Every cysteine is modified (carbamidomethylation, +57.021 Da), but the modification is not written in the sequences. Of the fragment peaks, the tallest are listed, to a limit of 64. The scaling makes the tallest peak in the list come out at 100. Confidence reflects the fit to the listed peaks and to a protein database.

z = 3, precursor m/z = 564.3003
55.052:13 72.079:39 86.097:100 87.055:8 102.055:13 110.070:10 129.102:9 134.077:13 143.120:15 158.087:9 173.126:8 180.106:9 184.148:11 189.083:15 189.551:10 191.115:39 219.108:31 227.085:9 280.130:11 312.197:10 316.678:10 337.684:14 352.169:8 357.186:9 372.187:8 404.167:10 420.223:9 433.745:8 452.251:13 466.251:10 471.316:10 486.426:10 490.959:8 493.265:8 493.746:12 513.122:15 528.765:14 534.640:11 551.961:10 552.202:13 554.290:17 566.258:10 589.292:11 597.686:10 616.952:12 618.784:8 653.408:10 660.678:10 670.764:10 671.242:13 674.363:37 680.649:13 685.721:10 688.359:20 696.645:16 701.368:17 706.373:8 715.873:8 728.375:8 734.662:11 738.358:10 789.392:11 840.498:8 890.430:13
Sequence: AFGAELVLTDPAKGMK[+43.0058]
Certainty: 30%
Next best: AFGAELVLTDPAK[+43.0058]GMK, probability 10%
Too few site-determining ions to place the modification firmly.
Observed mass: 1689.879 Da
Identified fragments (first sequence): imm V at 72.079, imm L/I at 86.097, imm E at 102.055, a2 at 191.115, b2 at 219.108, y6++ at 337.684, y9-H2O++ at 493.265, y9-NH3++ at 493.746, b6 at 589.292, y6 at 674.363, b7 at 688.359, y14-NH3++ at 728.375, y7 at 789.392, y8 at 890.430

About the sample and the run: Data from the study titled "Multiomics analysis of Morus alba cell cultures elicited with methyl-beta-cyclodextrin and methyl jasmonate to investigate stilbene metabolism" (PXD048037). In terms of species, the sample is from Morus alba. Sample details: material: suspension culture cells; extract: total protein, phenol extraction, tryptic digest. The proteins underwent trypsin digestion. Fragment spectra were generated by CID and measured on 6550 iFunnel Q-TOF LC/MS.